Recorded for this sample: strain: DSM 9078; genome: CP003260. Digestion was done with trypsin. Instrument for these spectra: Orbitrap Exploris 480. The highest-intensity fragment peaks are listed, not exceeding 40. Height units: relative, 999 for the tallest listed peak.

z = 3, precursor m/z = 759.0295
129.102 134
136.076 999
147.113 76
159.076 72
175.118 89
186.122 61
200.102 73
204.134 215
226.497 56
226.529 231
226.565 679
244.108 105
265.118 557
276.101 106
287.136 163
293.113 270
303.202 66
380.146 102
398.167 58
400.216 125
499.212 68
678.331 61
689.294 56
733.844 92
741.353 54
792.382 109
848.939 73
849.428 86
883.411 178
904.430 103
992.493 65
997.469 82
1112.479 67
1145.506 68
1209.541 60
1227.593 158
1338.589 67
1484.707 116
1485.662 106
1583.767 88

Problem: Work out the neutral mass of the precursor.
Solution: 2274.067 Da, found by subtracting 1.00728 from the m/z and multiplying the difference by 3.

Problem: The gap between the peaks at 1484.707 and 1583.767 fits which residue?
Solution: Gap 99.060: valine (V), residue mass 99.068.

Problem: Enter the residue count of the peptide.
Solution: Its length is 20 residues.

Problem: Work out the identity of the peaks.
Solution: 147.113 is y1, 204.134 is y2, 303.202 is y3, 1227.593 is y11, 678.331 is y12++, 1484.707 is y13, 1583.767 is y14, 792.382 is y14++, 848.939 is y15++, 293.113 is b2, 380.146 is b3, 129.102 is y1-H2O, 186.122 is y2-H2O, 733.844 is y13-H2O++, 904.430 is y16-NH3++, 265.118 is a2, 159.076 is int. SA, 200.102 is int. AQ, 287.136 is int. SAQ, 136.076 is imm Y

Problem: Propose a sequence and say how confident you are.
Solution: YESAQIVEQSTQDKDSYVGK (prob. 0.99)

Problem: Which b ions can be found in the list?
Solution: b2 and b3.